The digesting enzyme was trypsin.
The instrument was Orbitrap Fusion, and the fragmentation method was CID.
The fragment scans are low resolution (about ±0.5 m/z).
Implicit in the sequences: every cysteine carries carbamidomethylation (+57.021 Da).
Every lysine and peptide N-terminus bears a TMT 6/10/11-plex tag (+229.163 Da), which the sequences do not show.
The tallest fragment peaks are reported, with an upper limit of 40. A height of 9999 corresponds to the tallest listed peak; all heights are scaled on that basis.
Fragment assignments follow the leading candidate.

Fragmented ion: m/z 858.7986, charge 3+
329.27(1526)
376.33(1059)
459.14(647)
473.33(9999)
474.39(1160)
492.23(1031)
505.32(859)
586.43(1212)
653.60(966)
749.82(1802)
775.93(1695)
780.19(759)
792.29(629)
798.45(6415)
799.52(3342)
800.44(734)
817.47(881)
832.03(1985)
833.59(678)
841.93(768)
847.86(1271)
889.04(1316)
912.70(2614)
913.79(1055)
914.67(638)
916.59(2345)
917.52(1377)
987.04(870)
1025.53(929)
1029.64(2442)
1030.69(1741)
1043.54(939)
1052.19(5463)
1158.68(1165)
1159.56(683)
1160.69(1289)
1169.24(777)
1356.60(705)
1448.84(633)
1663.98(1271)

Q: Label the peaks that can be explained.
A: 376.33 [y1 +K], 473.33 [y2 +P], 586.43 [y3 +L], 798.45 [y5 +PD], 912.70 [y6 +N], 1025.53 [y7 +I], 329.27 [b1 +V], 817.47 [b5], 916.59 [b6 +V], 1029.64 [b7 +L], 1158.68 [b8 +E], 653.60 [b9^2+ +M(+15.99)], 832.03 [b12^2+ +DEI], 889.04 [b13^2+ +N], 474.39 [y2 M+1], 799.52 [y5 M+1], 913.79 [y6 M+1], 917.52 [b6 M+1], 1030.69 [b7 M+1], 1159.56 [b8 M+1]

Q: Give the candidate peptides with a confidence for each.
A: VPYDIVLEM(+15.99)DEINPDLPK
Est. probability: 99%

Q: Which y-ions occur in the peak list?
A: y1, y2, y3, y5, y6 and y7.